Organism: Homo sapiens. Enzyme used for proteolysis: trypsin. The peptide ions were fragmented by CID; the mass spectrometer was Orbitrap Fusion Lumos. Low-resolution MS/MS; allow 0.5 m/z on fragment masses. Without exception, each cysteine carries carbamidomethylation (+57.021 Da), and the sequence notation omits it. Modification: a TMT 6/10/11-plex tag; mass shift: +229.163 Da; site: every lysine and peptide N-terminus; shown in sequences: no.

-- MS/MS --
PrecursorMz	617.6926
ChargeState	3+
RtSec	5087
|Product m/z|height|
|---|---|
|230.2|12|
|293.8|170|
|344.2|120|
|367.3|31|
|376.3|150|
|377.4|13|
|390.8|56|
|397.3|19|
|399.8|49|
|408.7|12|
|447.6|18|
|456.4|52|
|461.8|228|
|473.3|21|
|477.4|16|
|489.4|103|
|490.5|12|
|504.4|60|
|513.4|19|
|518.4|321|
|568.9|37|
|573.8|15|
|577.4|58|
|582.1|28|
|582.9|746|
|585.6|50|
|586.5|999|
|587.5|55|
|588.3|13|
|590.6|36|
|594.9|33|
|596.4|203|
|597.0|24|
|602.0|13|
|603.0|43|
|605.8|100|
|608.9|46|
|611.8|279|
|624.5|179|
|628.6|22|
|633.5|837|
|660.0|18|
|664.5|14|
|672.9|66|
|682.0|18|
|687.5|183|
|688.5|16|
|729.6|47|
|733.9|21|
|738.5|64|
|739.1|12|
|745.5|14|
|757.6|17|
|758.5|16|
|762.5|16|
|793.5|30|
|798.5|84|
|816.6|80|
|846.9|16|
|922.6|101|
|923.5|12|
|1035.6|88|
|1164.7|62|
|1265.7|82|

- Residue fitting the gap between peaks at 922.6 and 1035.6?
  A gap of 113.0 fits leucine or isoleucine (L/I), residue mass 113.1.

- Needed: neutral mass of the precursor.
  It comes to 1850.056 Da, via (m/z − 1.00728) × 3.

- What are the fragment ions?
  [(376.3, "y1+"), (489.4, "y2+"), (586.5, "y3+"), (293.8, "y3++"), (687.5, "y4+"), (344.2, "y4++"), (816.6, "y5+"), (367.3, "b1+"), (577.4, "b3+"), (664.5, "b4+"), (793.5, "b5+"), (922.6, "b6+"), (461.8, "b6++"), (1035.6, "b7+"), (518.4, "b7++"), (1164.7, "b8+"), (582.9, "b8++"), (1265.7, "b9+"), (633.5, "b9++"), (738.5, "b11++"), (798.5, "y5-H2O+"), (456.4, "y6-H2O++"), (733.9, "y11-H2O++"), (624.5, "b9-H2O++"), (672.9, "b10-H2O++"), (729.6, "b11-H2O++"), (611.8, "prec-H2O+++"), (377.4, "y1+ isotope"), (490.5, "y2+ isotope"), (587.5, "y3+ isotope"), (688.5, "y4+ isotope"), (923.5, "b6+ isotope")]

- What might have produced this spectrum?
  HPISEELETPIK
Conf.: 99%

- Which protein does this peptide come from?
  DNA topoisomerase 2-binding protein 1 (TOPBP1, Q92547), residues 1213 to 1224.

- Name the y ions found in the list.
  y1, y2, y3, y4 and y5.